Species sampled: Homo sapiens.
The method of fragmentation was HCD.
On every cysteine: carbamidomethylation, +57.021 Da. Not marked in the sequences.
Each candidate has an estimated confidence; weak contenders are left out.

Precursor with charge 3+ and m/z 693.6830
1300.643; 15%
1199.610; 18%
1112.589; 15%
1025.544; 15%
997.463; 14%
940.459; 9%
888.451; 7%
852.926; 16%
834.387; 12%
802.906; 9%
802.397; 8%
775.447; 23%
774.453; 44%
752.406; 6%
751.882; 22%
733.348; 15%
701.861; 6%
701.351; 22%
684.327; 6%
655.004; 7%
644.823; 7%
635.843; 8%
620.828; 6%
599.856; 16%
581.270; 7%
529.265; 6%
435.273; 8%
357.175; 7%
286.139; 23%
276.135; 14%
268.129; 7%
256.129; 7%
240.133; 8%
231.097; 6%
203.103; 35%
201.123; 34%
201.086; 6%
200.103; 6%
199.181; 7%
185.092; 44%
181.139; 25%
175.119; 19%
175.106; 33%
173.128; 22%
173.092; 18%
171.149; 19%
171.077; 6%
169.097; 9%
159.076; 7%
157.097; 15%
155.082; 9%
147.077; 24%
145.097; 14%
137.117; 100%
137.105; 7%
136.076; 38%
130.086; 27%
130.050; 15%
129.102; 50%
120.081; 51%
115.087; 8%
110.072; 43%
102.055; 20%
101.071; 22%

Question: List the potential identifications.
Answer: TTTATTTTTSSGGHPLEFLR
Confidence in the match: 0.99

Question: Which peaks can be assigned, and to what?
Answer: 102.055 = immonium E; 110.072 = immonium H; 120.081 = immonium F; 175.106 = a2; 175.119 = y1; 185.092 = b2-H2O; 203.103 = b2; 286.139 = b3-H2O; 357.175 = b4-H2O; 435.273 = y3; 701.351 = y13^2; 751.882 = y14^2; 774.453 = y6; 802.397 = y15^2; 852.926 = y16^2; 888.451 = y17^2; 1025.544 = y9; 1112.589 = y10; 1199.610 = y11; 1300.643 = y12

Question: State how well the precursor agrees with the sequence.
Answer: From the calculated m/z, 693.6833, an error of -0.4 ppm follows.

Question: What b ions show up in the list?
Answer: b2.

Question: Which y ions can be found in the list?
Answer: y1, y3, y6, y9, y10, y11, y12, y13, y14, y15, y16 and y17.

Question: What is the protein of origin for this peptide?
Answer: UV excision repair protein RAD23 homolog B (RAD23B, P54727), residues 261 to 280.